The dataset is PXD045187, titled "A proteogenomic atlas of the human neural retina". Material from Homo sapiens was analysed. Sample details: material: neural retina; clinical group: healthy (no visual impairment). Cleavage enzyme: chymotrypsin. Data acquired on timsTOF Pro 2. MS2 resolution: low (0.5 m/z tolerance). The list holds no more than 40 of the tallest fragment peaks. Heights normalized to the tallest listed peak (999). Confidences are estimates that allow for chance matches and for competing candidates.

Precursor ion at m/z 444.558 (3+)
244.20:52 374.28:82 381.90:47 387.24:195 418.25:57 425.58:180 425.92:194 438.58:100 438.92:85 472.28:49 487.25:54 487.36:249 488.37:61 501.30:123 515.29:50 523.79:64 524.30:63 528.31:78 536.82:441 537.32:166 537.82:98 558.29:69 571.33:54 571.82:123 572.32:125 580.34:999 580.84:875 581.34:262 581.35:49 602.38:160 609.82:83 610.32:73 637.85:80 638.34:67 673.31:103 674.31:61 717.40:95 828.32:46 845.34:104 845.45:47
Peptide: GDSARQDDARKL
Conf.: 0.99
Alternatives: none in contention
Mods: none
Elemental formula: C52H90N20O21
Calculated monoisotopic mass: 1330.6589 Da
Cleavages seen: 6 of 11
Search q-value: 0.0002
Organism: Homo sapiens
Precursor neutral mass: 1330.652 Da
Identified fragments: 580.34 [y10(2+)], 536.82 [y9(2+) or b10(2+)], 487.36 [y4], 387.24 [y10(3+)], 425.92 [y11(3+)], 602.38 [y5], 501.30 [y8(2+)], 845.34 [b8], 438.58 [prec-H2O(3+)], 717.40 [y6], 637.85 [y11(2+)], 488.37 [y4 M+1], 571.33 [y10-H2O(2+)]